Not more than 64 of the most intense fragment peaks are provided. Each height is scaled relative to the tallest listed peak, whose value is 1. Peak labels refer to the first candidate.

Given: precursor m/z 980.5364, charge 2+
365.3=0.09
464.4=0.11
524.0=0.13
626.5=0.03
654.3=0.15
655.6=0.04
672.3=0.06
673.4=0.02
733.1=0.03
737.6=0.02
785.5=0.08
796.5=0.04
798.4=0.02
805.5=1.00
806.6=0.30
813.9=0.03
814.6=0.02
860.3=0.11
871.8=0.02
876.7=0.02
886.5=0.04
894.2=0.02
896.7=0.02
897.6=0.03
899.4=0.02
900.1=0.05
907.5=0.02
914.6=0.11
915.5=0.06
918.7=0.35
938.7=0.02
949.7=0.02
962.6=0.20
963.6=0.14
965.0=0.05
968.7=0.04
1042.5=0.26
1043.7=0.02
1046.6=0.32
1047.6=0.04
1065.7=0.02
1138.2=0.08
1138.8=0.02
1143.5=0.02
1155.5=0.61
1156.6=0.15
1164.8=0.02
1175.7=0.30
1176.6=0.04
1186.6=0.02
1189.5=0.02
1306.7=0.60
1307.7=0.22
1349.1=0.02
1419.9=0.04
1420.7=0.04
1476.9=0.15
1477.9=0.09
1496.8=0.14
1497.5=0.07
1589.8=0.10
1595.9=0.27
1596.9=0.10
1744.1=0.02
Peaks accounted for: [(805.5, "y7"), (1155.5, "b10"), (1306.7, "y11"), (918.7, "y8"), (1046.6, "y9"), (806.6, "y7 13C"), (1175.7, "y10"), (1595.9, "b14"), (1042.5, "b9"), (1307.7, "y11 13C"), (1476.9, "y13"), (654.3, "b6"), (1156.6, "b10 13C"), (1496.8, "b13"), (524.0, "y9++"), (860.3, "y15++"), (464.4, "y4"), (914.6, "b8"), (1589.8, "y14"), (1596.9, "b14 13C"), (365.3, "y3"), (1477.9, "y13 13C"), (785.5, "b7"), (915.5, "b8 13C"), (1047.6, "y9 13C"), (1176.6, "y10 13C"), (1419.9, "y12"), (886.5, "a8"), (626.5, "a6"), (897.6, "b8-NH3"), (1043.7, "b9 13C")]
First choice: LQELGIMEQIPMIVFAK
Match confidence: 0.99
Formula: C90H150N20O24S2
Calculated mass: 1959.0573 Da
Precursor mass error: +0.5 ppm
Backbone bonds with an ion: 11 of 16
Source protein: Uroporphyrinogen decarboxylase (HEM12, P32347)
Species: Saccharomyces cerevisiae
Observed mass: 1959.058 Da
Order taken from the database: L1-Q2, P11-I13, F15-K17

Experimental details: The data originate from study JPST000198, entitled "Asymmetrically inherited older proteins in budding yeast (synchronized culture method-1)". Taxonomy: Saccharomyces cerevisiae. The study looks for older proteins that are asymmetrically kept by budding yeast mother cells during division. Cells were synchronized in G1 with alpha-factor mating pheromone, then grown through one cycle while newly made proteins were labelled with a stable isotope amino acid. Mother and daughter cells were then separated and analysed in three datasets, each split into fractions. Digestion protease: trypsin. Acquisition instrument: LTQ Orbitrap. Fragment tolerance: 0.5 m/z.